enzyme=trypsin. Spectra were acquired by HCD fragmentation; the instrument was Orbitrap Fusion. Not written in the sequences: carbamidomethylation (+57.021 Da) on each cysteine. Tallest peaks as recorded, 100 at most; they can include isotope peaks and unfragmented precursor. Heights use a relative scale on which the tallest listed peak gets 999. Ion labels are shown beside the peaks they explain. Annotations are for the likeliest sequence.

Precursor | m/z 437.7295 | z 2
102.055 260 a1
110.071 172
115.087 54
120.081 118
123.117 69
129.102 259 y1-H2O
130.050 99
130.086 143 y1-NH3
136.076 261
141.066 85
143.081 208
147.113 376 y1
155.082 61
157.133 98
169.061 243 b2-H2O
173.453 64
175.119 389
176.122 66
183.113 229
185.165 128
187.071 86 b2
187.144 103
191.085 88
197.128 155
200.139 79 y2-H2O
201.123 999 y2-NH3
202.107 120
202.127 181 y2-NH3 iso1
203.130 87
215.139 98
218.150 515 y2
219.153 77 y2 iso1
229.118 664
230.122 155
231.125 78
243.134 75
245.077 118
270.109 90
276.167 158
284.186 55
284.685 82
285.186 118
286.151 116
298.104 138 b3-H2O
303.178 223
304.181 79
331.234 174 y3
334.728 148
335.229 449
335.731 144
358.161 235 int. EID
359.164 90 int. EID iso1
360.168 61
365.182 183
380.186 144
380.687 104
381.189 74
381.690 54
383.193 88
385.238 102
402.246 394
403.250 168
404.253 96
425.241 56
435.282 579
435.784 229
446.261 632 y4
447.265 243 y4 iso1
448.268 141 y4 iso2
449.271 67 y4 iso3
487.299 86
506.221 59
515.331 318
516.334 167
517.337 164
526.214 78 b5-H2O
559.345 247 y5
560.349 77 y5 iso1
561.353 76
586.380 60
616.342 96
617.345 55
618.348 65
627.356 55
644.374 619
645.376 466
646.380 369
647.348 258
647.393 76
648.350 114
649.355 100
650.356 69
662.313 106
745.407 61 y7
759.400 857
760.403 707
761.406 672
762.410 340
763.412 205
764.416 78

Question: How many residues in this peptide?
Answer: The peptide has 8 residues.

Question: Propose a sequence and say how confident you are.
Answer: EGEIDIAK (0.99)

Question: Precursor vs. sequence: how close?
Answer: Calculated m/z 437.7295 implies an error of +0.1 ppm.

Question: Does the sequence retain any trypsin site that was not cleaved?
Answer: No missed sites.

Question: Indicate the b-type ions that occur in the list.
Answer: b2.

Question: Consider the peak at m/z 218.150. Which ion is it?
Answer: At m/z 218.150: y2, corresponding to the last 2 residues (AK), charge 1+.